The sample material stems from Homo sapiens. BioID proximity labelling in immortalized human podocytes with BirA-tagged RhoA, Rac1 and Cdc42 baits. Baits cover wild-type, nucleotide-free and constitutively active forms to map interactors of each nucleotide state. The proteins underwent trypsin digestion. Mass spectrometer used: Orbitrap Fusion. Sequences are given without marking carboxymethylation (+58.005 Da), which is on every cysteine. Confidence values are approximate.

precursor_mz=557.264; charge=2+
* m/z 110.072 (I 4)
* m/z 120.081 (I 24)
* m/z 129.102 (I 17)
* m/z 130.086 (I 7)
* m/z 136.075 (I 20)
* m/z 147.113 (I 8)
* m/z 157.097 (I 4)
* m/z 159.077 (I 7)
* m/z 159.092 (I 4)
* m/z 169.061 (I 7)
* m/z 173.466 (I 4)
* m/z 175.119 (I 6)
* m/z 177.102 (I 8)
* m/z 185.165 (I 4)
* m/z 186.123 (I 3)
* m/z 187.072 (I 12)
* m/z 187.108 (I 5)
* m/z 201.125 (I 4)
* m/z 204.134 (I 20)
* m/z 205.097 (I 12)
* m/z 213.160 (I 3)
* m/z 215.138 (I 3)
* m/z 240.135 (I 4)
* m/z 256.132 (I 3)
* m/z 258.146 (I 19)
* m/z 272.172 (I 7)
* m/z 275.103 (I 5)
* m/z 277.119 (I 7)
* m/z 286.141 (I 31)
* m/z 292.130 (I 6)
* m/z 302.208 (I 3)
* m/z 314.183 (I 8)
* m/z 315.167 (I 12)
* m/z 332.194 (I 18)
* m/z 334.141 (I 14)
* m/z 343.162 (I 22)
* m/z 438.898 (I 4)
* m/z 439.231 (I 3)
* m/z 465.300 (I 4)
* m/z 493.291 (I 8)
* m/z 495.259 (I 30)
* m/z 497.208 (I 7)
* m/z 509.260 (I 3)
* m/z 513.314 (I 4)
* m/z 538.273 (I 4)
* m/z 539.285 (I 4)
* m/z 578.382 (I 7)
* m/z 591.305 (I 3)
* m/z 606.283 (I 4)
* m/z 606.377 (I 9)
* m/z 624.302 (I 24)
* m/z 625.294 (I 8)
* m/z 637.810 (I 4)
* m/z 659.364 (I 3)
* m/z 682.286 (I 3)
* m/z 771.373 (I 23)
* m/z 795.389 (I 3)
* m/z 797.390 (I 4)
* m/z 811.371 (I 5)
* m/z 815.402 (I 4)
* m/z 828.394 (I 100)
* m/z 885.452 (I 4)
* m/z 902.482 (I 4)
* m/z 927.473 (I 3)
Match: (+27.99)-SAVGFEYQGK - strong
Mods: formylation on the N-terminus | Formula: C50H72N12O17 | Theoretical neutral mass: 1112.5138 Da | Intensity explained: 77% | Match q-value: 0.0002 | Species: Homo sapiens | Measured neutral mass: 1112.513 Da | Order not fixed by the main ion series: S1-A2
Assigned peaks: 828.394 y7, 286.141 b3, 495.259 y4, 624.302 y5, 120.081 F immonium, 771.373 y6, 343.162 b4, 204.134 y2, 136.075 Y immonium, 258.146 a3, 332.194 y3, 129.102 y1-H2O, 334.141 int. GFE, 187.072 b2, 315.167 y3-NH3, 205.097 int. GF, 147.113 y1, 177.102 int. GF-CO, 314.183 y3-H2O, 159.077 a2, 169.061 b2-H2O, 130.086 y1-NH3, 277.119 int. FE, 497.208 int. GFEY, 292.130 int. YQ, 811.371 y7-NH3, 187.108 y2-NH3, 157.097 int. VG, 606.283 y5-H2O, 186.123 y2-H2O, 927.473 y8